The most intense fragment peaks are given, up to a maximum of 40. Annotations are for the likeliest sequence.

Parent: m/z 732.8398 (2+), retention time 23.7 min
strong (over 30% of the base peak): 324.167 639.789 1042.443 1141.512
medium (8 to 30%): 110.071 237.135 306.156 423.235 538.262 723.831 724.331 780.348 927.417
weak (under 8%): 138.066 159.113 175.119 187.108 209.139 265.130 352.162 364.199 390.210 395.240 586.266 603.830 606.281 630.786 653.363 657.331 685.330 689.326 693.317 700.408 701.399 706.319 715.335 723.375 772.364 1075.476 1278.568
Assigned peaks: y1 +R at 175.119; y3 +SQ at 390.210; y5 +SE at 606.281; y6 +S at 693.317; y7 +S at 780.348; y8 +F at 927.417; y9 +D at 1042.443; y10 +V at 1141.512; y11 +H at 1278.568; y11^2 at 639.789; y12^2 +V at 689.326; b2 +SV at 187.108; b3 +H at 324.167; b4 +V at 423.235; b5 +D at 538.262; b6 +F at 685.330; b7 +S at 772.364; b10 +SSE at 1075.476; y11-H2O^2 at 630.786; b3-H2O at 306.156; a2 at 159.113; a4 at 395.240; a6 at 657.331; parent-H2O^2 at 723.831; parent-NH3^2 at 724.331; internal VH-CO at 209.139; internal VH at 237.135; internal HVD at 352.162; H immonium at 110.071
Sequences that fit:
* SVHVDFSSSESQR (0.99)
Modifications: none; Error: +0.7 ppm; Order not fixed by the main ion series: S9-E10, S11-Q12

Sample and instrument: Peptide fragmentation: HCD. Sample: chemically synthesised peptides.